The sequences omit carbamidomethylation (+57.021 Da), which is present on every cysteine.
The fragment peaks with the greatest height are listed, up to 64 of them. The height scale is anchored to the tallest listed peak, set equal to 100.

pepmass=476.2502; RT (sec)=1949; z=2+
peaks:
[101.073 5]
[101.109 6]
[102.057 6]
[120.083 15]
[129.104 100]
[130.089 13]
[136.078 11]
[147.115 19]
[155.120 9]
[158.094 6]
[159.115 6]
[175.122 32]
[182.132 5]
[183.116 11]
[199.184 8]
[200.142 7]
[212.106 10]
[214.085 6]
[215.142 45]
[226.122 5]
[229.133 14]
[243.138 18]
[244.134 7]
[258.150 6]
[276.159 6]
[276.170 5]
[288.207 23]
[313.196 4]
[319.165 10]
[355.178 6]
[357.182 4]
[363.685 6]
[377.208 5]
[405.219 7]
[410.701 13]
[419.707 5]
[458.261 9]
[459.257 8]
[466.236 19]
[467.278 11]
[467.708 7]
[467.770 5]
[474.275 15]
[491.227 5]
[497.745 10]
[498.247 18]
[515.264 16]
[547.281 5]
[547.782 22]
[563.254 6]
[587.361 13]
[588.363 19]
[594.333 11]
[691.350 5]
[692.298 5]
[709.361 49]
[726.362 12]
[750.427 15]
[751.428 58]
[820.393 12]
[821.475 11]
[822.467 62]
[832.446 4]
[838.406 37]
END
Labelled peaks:
129.104,y1-H2O
709.361,y6
215.142,a2
838.406,y7
466.236,y4
147.115,y1
243.138,b2
120.083,F immonium
410.701,y7-H2O^2
130.089,y1-NH3
820.393,y7-H2O
594.333,y5
319.165,y3
244.134,y2-H2O
102.057,E immonium
101.109,K immonium
691.350,y6-H2O
419.707,y7^2
Call: LEDKFGDK - confident, 99%
Theoretical neutral mass: 950.4709 Da | Error: +15.7 ppm | Share of listed intensity explained: 42% | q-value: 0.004 | From protein: peptidylprolyl isomerase (BTBSAS_90081, A0A1D2KYS8) | Residues: 69-76 | Organism: Brochothrix thermosphacta

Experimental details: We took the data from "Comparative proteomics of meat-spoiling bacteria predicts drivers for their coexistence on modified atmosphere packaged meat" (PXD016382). Conditions of this sample: material: bacterial cells; medium: meat simulation medium; time: exponential growth phase. Digestion enzyme: trypsin. Run on Q Exactive HF-X, fragmented with HCD.